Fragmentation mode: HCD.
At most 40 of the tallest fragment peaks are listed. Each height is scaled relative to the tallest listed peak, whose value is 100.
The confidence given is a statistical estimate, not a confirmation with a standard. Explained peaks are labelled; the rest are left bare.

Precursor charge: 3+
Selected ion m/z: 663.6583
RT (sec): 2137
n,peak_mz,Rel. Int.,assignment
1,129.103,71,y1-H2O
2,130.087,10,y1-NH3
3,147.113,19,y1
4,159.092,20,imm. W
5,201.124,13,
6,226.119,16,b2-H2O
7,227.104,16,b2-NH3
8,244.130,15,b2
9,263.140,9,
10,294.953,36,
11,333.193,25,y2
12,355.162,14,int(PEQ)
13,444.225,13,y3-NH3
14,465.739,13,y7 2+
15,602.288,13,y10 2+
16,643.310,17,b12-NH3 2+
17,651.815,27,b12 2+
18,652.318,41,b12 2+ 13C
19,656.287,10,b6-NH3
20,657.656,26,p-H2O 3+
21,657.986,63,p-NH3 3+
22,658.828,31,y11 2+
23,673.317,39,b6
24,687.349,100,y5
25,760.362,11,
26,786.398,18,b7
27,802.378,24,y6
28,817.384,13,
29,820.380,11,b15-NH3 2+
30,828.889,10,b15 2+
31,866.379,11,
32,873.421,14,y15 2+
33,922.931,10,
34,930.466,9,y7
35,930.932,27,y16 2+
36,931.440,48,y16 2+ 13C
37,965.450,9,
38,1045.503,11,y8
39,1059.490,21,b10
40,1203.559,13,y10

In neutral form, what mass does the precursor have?
1987.953 Da, obtained as 3 × (m/z − 1.00728).

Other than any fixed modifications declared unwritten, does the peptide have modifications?
No modification to report.

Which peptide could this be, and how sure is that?
- KDLNSDIGTDKDPEQWK, probability 0.99

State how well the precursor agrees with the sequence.
By calculation the m/z is 663.6568, which means an error of +2.2 ppm.